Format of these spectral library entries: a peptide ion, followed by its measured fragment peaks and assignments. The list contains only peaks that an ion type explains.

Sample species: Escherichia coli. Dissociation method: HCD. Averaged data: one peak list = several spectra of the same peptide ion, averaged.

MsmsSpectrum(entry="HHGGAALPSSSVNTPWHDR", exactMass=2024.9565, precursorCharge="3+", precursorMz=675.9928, peaks=[
    (157.097, 85, "internal-PS-CO"),
    (175.120, 384, "y1"),
    (185.092, 137, "internal-PS"),
    (186.088, 84, "internal-GGA"),
    (216.098, 90, "internal-NT"),
    (257.125, 139, "internal-GGAA"),
    (266.125, 113, "b6(2+)"),
    (275.126, 499, "b2"),
    (290.146, 102, "y2"),
    (355.673, 184, "y5(2+)"),
    (427.206, 150, "y3"),
    (460.206, 83, "b5"),
    (492.737, 110, "b11-H2O(2+)"),
    (531.243, 396, "b6"),
    (613.285, 117, "y4"),
    (616.333, 178, "a7"),
    (626.315, 111, "b7-H2O"),
    (644.328, 999, "b7"),
    (691.826, 200, "y12(2+)"),
    (710.338, 825, "y5"),
    (811.386, 235, "y6"),
    (908.407, 130, "y7-NH3"),
    (925.429, 647, "y7"),
    (984.466, 144, "b11-H2O"),
    (1024.502, 165, "y8"),
    (1111.529, 142, "y9"),
    (1198.564, 127, "y10"),
    (1285.594, 133, "y11"),
    (1382.648, 298, "y12")
])
Match probability: 0.99

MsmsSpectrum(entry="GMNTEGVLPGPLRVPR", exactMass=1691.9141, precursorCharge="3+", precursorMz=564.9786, peaks=[
    (161.075, 226, "a2"),
    (175.120, 110, "y1"),
    (188.104, 55, "internal-NT-CO"),
    (189.070, 130, "b2"),
    (198.088, 64, "internal-NT-H2O"),
    (216.099, 113, "internal-NT"),
    (286.141, 44, "internal-EGV"),
    (303.113, 43, "b3"),
    (437.768, 110, "y8-NH3(2+)"),
    (446.281, 404, "y8(2+)"),
    (502.824, 278, "y9(2+)"),
    (552.360, 97, "y10(2+)"),
    (580.869, 999, "y11(2+)"),
    (636.386, 83, "y12-H2O(2+)"),
    (645.391, 483, "y12(2+)"),
    (695.914, 319, "y13(2+)"),
    (743.931, 90, "y14-H2O(2+)"),
    (744.426, 202, "y14-NH3(2+)"),
    (752.936, 283, "y14(2+)"),
    (874.529, 145, "y8-NH3"),
    (891.556, 96, "y8")
])
Match probability: 0.99